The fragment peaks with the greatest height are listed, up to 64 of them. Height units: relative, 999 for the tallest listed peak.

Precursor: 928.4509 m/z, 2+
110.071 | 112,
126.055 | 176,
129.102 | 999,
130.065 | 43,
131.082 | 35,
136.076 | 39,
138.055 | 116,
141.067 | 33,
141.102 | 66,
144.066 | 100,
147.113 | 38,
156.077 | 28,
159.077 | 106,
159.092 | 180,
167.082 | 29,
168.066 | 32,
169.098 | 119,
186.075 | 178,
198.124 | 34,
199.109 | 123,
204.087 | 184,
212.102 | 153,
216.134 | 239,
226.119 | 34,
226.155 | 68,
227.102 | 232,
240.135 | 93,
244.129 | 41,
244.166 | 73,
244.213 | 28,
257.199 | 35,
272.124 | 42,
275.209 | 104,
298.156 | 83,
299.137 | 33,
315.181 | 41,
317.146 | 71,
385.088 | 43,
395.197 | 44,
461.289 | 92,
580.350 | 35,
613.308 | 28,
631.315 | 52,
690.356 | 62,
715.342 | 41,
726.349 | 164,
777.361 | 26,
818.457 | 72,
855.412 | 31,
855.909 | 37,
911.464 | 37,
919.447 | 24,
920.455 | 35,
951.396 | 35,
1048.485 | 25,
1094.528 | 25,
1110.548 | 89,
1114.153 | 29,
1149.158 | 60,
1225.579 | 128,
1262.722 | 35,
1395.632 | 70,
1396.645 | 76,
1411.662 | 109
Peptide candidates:
* GTASKWDYEKNDWKK [99%]
PTMs: none
Precursor error: -1.5 ppm
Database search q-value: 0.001
Measured neutral mass: 1854.887 Da
Identified fragments:
* 129.10 = y1-18
* 131.08 = a2
* 136.08 = imm Y
* 141.07 = b2-18
* 147.11 = y1
* 159.08 = b2
* 159.09 = imm W
* 212.10 = b3-18
* 257.20 = y2-18
* 275.21 = y2
* 299.14 = b4-18
* 317.15 = b4
* 461.29 = y3
* 613.31 = y9^2
* 631.32 = b6
* 690.36 = y5
* 818.46 = y6
* 855.41 = b14^2
* 855.91 = b14^2 iso1
* 919.45 = p-18^2
* 1110.55 = y8
* 1225.58 = y9
* 1395.63 = b12
* 1396.65 = b12 iso1
* 1411.66 = y10

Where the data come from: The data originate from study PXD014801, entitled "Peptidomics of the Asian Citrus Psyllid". Origin (species): Diaphorina citri. No protease step here; the peptides were measured undigested. Spectra were acquired on Orbitrap Fusion Lumos.